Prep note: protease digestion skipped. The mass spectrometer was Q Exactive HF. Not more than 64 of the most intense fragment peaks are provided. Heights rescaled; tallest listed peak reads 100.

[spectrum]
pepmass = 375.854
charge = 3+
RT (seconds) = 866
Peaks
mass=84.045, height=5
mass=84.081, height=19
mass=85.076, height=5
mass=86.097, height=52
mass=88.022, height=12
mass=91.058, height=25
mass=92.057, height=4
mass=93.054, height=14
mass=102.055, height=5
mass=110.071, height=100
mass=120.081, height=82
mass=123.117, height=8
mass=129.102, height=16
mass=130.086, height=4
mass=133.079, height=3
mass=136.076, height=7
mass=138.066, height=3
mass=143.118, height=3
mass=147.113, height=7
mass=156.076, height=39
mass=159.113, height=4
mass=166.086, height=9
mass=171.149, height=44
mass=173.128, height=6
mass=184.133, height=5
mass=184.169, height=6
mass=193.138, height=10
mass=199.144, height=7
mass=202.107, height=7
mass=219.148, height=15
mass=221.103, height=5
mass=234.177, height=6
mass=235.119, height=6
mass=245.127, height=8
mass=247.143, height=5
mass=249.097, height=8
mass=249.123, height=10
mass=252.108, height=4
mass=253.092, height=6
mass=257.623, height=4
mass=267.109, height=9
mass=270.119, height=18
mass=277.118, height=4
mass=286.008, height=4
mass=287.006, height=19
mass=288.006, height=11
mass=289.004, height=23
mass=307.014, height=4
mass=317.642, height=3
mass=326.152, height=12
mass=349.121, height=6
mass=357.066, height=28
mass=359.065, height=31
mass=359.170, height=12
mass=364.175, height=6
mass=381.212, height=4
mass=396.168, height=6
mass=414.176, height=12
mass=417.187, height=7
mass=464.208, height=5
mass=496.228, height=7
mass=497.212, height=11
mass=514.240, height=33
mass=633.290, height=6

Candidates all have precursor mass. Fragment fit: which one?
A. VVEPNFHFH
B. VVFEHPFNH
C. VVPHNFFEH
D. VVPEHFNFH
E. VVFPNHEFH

The peptide is VVFEHPFNH (B). b and y ions matched to peaks: 3 for A, 8 for B, 3 for C, 4 for D and 3 for E.

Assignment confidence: 99%
Marked peaks:
156.076	y1
270.119	y2
417.187	y3
514.240	y4
257.623	y4^2+
326.152	y5^2+
464.208	y7^2+
199.144	b2
138.066	y1-H2O
252.108	y2-H2O
253.092	y2-NH3
496.228	y4-H2O
497.212	y4-NH3
317.642	y5-NH3^2+
171.149	a2
219.148	internal-VF-CO
235.119	internal-HP
245.127	internal-PF
247.143	internal-VF
249.097	internal-EH-H2O
249.123	internal-FE-CO
267.109	internal-EH
277.118	internal-FE
359.170	internal-PFN
396.168	internal-FEH-H2O
414.176	internal-FEH
84.045	Imm-E-H2O
102.055	Imm-E
110.071	Imm-H
120.081	Imm-F